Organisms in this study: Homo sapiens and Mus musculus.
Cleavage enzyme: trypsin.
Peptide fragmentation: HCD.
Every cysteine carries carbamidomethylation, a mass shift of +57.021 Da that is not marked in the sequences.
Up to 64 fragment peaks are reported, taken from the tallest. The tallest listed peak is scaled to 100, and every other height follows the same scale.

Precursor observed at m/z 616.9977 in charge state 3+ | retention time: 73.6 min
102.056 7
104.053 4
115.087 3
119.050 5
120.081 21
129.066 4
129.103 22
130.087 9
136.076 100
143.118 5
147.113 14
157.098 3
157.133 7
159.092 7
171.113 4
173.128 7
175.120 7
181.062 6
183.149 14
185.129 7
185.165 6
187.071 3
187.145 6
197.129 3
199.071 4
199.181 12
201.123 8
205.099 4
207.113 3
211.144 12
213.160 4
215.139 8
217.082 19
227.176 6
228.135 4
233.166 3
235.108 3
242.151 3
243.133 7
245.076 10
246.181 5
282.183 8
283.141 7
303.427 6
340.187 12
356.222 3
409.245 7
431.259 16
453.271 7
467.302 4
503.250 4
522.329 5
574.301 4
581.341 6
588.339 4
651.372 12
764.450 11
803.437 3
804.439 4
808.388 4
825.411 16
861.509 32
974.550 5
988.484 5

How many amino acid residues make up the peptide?
The peptide is 16 residues long.

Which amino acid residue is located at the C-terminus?
K, that is, lysine.

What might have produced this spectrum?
{"DENGKPLAYPLEIYVK": 0.99}

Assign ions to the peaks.
E immonium at 102.056 | y1-H2O at 129.103 | y1-NH3 at 130.087 | Y immonium at 136.076 | y1 at 147.113 | int(LA-CO) at 157.133 | int(PL-CO) at 183.149 | int(LA) at 185.129 | int(AY-CO) at 207.113 | int(PL) at 211.144 | int(LE-CO) at 215.139 | a2 at 217.082 | int(AY) at 235.108 | int(LE) at 243.133 | b2 at 245.076 | y2 at 246.181 | int(PLA) at 282.183 | int(PLE) at 340.187 | y3 at 409.245 | y7++ at 431.259 | int(PLEI) at 453.271 | int(YPLE) at 503.250 | y4 at 522.329 | y5 at 651.372 | y6 at 764.450 | b8-NH3 at 808.388 | b8 at 825.411 | y7 at 861.509

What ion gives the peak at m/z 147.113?
For m/z 147.113, the assignment is y1: the last residue (K), charge 1+.